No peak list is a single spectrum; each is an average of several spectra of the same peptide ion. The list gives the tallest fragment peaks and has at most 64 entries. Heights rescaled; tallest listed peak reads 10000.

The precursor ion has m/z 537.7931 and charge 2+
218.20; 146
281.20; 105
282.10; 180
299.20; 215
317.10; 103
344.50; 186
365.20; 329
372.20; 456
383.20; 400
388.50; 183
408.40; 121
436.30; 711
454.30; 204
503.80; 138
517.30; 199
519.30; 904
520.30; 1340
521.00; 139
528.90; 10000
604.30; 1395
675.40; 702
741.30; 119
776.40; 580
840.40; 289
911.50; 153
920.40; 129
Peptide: QGLTASEAVAK
Posterior probability: 0.99
Theoretical neutral mass: 1073.5717 Da; Cleavages seen: 4 of 10; Protein: 1,3-beta-glucan synthase component bgs4 (bgs4, O74475); Position in protein: 1902-1912; Taxon: Schizosaccharomyces pombe
Fragment matches: 218.20 y2; 604.30 y6; 675.40 y7; 776.40 y8; 436.30 y9-H2O++; 281.20 b3-H2O; 383.20 b4-NH3; 454.30 b5-NH3; 840.40 b9-NH3; 911.50 b10-NH3; 372.20 a4; 528.90 parent-H2O++

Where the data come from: organism=Schizosaccharomyces pombe. Fragmentation by CID. Fragment m/z values are accurate only to about 0.5.